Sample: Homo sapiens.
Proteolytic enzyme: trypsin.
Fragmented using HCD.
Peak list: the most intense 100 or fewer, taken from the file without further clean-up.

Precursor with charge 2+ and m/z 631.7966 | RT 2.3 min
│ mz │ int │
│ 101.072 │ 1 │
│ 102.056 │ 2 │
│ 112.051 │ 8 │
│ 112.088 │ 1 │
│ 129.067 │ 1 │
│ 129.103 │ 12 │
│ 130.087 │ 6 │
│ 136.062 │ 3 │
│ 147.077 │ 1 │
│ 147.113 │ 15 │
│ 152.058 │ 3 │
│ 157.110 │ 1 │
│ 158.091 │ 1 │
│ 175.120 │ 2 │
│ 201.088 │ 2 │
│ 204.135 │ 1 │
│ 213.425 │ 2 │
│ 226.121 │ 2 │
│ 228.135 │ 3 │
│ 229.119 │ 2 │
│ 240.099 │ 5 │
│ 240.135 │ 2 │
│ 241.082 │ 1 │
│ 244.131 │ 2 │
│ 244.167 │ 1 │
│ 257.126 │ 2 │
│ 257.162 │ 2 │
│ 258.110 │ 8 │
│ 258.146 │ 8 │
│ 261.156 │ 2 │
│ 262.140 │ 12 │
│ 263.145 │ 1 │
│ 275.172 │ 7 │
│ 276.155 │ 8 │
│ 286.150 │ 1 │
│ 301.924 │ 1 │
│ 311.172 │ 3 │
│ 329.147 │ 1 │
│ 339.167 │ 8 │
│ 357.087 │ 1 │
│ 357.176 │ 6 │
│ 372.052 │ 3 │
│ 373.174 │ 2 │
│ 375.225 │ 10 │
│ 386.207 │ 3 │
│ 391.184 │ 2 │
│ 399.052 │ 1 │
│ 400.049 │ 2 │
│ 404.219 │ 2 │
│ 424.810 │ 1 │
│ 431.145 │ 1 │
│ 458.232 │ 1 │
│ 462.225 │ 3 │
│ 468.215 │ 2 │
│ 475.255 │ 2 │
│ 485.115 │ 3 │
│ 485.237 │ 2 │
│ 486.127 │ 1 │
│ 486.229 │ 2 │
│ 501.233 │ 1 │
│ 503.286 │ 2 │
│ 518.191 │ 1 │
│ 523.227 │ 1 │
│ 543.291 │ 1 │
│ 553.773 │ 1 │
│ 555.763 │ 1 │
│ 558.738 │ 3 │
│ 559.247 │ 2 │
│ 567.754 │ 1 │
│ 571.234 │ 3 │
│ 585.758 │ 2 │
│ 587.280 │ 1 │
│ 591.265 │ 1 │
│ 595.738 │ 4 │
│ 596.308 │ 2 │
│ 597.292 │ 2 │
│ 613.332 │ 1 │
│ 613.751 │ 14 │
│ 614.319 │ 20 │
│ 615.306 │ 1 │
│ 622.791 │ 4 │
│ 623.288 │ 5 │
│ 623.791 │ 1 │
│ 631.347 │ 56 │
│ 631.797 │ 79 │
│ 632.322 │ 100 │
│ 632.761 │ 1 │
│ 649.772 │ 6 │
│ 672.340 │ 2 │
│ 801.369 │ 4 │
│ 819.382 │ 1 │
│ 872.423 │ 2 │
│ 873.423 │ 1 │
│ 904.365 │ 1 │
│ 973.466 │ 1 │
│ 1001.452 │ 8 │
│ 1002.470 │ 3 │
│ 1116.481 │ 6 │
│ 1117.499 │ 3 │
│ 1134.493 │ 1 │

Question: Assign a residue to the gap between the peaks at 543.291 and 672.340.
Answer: Observed difference: 129.049. Matching residue: glutamate (E). Residue mass: 129.043.

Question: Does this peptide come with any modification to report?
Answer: No, none.

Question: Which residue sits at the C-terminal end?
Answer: That is lysine (K).

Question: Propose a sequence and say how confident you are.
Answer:
#1 RKEEEEAEDK (high, 99%)

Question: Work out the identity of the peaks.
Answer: 102.056 = Imm-E; 112.088 = Imm-R-NH3; 129.103 = y1-H2O; 130.087 = y1-NH3; 147.113 = y1; 244.131 = y2-H2O; 262.140 = y2; 263.145 = y2 isotope; 373.174 = y3-H2O; 391.184 = y3; 462.225 = y4; 501.233 = b8++; 543.291 = b4; 558.738 = b9++; 591.265 = y5; 622.791 = precursor-H2O++; 623.288 = precursor-NH3++; 623.791 = precursor-NH3++ isotope; 631.797 = precursor++; 672.340 = b5; 801.369 = b6; 872.423 = b7; 873.423 = b7 isotope; 973.466 = a8; 1001.452 = b8; 1116.481 = b9

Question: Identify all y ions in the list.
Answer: y1, y2, y3, y4 and y5.